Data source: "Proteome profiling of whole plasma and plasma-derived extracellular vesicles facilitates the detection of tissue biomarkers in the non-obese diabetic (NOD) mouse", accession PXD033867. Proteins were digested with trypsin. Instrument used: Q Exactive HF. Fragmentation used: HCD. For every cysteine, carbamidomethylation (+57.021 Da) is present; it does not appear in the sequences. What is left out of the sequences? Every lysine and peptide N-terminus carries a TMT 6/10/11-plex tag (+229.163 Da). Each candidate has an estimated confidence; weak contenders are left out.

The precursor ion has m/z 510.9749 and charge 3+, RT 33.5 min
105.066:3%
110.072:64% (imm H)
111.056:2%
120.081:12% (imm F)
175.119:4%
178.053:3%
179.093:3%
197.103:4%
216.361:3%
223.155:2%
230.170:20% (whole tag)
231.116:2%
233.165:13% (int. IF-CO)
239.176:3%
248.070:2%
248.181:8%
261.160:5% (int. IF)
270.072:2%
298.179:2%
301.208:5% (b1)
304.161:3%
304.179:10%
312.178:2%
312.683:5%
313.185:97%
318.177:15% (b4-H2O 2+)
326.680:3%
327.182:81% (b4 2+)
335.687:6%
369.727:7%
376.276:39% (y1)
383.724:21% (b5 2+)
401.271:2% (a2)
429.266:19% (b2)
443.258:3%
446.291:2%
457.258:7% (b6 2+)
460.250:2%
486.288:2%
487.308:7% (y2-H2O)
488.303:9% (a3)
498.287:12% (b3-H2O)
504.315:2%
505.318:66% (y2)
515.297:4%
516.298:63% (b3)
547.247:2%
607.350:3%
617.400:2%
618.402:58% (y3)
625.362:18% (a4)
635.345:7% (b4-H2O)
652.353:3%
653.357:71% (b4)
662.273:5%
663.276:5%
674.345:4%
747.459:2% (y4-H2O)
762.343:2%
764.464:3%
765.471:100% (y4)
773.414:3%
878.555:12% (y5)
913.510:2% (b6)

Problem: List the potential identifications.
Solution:
  AQSHIFIEK | secure, 99%